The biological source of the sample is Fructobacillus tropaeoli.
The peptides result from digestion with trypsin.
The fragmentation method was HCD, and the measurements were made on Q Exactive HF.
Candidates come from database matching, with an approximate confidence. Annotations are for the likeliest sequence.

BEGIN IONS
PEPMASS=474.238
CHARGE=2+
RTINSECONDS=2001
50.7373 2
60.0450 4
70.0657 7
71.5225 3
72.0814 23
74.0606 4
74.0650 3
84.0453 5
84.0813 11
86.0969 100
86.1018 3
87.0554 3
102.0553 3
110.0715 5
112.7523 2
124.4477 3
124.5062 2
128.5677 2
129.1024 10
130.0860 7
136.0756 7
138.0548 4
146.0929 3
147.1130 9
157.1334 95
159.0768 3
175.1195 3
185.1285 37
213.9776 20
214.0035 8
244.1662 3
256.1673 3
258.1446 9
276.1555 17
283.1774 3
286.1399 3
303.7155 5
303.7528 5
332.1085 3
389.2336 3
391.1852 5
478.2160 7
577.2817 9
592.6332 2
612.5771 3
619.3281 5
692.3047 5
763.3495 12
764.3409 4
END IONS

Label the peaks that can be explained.
60.0450	imm. S
72.0814	imm. V
84.0453	imm. E-H2O
84.0813	imm. K-NH3
86.0969	imm. L/I
102.0553	imm. E
129.1024	y1-H2O
130.0860	y1-NH3
147.1130	y1
157.1334	a2
185.1285	b2
256.1673	b3
258.1446	y2-H2O
276.1555	y2
286.1399	int ADV
332.1085	int SDE
391.1852	y3
478.2160	y4
577.2817	y5
692.3047	y6
763.3495	y7

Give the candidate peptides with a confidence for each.
ALADVSDEK - firm

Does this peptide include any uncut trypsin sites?
Missed sites: 0.

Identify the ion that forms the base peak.
For m/z 86.0969, the assignment is imm. L/I: the immonium ion of leucine or isoleucine.

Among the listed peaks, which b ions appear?
b2 and b3.